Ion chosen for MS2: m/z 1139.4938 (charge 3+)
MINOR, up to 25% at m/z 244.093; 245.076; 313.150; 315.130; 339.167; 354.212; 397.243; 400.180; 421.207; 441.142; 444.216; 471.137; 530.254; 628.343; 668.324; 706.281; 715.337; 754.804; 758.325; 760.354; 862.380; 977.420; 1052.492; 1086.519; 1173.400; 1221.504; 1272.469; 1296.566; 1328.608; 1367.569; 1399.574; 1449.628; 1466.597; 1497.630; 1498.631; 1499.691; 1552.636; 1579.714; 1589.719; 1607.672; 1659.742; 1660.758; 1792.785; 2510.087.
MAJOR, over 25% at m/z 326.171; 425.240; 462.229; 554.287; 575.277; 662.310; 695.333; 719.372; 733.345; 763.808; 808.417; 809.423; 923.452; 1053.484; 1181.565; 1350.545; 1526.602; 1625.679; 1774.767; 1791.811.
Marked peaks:
575.277: y5
662.310: y6
733.345: y7
862.380: y8
977.420: y9
1367.569: y12
1579.714: y14
1791.811: y16
354.212: b3
695.333: b6
808.417: b7
923.452: b8
462.229: b8++
1052.492: b9
1296.566: b11
1526.602: b13
763.808: b13++
1625.679: b14
315.130: y3-H2O
715.337: y7-H2O
1221.504: y11-NH3
1350.545: y12-NH3
1449.628: y13-NH3
1774.767: y16-NH3
339.167: b6-H2O++
754.804: b13-H2O++
1607.672: b14-H2O
244.093: int. EN
245.076: int. ED
326.171: int. PDL
425.240: int. VPDL
668.324: int. PDLVEN
809.423: b7 13C
Plausible peptides: {"(cam)-APKPEDIDEEDDDVPDLVENFDEASKNEAN": "more likely than not, 65%", "APK(cam)PEDIDEEDDDVPDLVENFDEASKNEAN": "less likely, 5%"}
Positional isomers that this scan does not fully resolve.

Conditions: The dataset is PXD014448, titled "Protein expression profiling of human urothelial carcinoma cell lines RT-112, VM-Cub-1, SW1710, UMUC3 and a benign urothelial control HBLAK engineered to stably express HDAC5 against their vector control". The sample material stems from Homo sapiens. Experimental condition: strain: UM-UC-3; material: cultured cells; genotype: empty vector control; health: urothelial carcinoma; medium: DMEM GlutaMAX with 10% fetal calf serum. The digesting enzyme was trypsin. Instrument = Q Exactive; fragmentation = HCD.